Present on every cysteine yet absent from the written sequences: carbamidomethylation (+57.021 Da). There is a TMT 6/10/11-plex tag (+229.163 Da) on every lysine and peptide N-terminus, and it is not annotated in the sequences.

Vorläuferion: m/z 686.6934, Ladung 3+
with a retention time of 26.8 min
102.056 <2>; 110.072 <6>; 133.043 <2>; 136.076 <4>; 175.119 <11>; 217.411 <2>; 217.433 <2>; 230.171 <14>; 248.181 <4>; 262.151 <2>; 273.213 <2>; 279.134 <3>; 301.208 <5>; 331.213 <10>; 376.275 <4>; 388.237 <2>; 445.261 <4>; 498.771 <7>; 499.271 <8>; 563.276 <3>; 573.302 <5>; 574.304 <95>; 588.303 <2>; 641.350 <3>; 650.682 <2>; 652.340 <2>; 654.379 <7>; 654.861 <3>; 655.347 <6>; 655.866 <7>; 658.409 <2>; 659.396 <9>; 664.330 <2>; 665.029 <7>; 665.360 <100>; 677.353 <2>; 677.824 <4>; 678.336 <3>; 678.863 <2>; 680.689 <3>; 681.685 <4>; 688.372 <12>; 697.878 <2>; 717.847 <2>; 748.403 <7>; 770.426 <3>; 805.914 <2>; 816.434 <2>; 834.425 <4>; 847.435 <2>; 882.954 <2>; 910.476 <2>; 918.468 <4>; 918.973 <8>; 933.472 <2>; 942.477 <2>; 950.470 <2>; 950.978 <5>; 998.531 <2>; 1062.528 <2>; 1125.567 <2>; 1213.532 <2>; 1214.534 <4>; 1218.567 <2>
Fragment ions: y1 = 175.119, y3^2 = 331.213, y6^2 = 498.771, y7 = 1125.567, y10^2 = 697.878, y11^2 = 748.403, y11^3 = 499.271, y12^2 = 805.914, b1 = 301.208, b3 = 563.276, b6 = 834.425, b8 = 1062.528, b13^2 = 942.477, y5-NH3 = 816.434, b6-CH4SO = 770.426, b8-CH4SO = 998.531, b13-H2O^2 = 933.472, a1 = 273.213, precursor-CH4SO^3 = 665.360, precursor-H2O^3 = 680.689, Imm-E = 102.056, Imm-Y = 136.076, tag ion = 230.171
Possible sequences:
#1 AM[Oxidation]DTLGVEYGDKER (prob. 99%)
Modified residues: oxidation on M2
Molecular formula: C82[13C]8H146N20[15N]2O30S
Precursor error: +3.8 ppm
Matched intensity: 45%
Cleavages seen: 9 of 13
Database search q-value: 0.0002
From protein: Guanine nucleotide-binding protein G(o) subunit alpha (Gnao1, P59215)
Observed mass: 2057.058 Da

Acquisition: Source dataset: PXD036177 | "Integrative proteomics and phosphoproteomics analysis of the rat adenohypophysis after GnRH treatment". The sample was obtained from Rattus norvegicus. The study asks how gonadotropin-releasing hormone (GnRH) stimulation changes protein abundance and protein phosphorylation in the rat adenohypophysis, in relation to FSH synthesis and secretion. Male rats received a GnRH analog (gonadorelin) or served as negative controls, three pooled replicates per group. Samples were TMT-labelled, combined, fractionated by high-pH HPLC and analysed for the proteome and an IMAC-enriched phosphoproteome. For digestion, trypsin was used. Acquisition: HCD on Q Exactive HF.